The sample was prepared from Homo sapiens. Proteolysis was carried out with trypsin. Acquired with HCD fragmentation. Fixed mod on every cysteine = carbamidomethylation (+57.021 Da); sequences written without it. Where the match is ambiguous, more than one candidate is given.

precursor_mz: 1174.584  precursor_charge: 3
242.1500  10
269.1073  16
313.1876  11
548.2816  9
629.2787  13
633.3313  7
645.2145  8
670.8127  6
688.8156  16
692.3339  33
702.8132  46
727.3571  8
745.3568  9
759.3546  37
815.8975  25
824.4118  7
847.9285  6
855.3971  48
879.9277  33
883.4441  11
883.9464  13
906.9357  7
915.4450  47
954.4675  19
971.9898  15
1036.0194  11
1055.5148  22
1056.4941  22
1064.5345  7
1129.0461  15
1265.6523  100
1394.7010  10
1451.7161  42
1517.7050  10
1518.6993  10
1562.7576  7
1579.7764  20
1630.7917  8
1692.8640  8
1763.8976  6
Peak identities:
| m/z | ion |
|---|---|
| 242.1500 | internal LQ |
| 269.1073 | b2 |
| 313.1876 | internal LQA |
| 548.2816 | y5 |
| 629.2787 | b11^2 |
| 633.3313 | y12^2 |
| 645.2145 | b5 |
| 692.3339 | y7 |
| 702.8132 | b12^2 |
| 759.3546 | b13^2 |
| 815.8975 | b14^2 |
| 855.3971 | y8 |
| 879.9277 | b15^2 |
| 906.9357 | b16-17^2 |
| 915.4450 | b16^2 |
| 954.4675 | y9 |
| 971.9898 | b17^2 |
| 1036.0194 | b18^2 |
| 1055.5148 | y10 |
| 1064.5345 | b19^2 |
| 1129.0461 | b20^2 |
| 1265.6523 | y12 |
| 1394.7010 | y13 |
| 1451.7161 | y14 |
| 1517.7050 | b13 |
| 1518.6993 | b13 M+1 |
| 1562.7576 | y15-17 |
| 1579.7764 | y15 |
| 1630.7917 | b14 |
| 1692.8640 | y16 |
| 1763.8976 | y17 |
Candidate: MHM(+15.99)NDGRVVSNFILQALQGEPLTVYGSGSQTR (near certain)
Elemental formula: C150H241N45O49S2
Protein's organism: Homo sapiens
Observed mass: 3520.730 Da
Order not fixed by the main ion series: M1-H2, M3-D5, G6-N11, P21-L22, G26-S27, G28-R32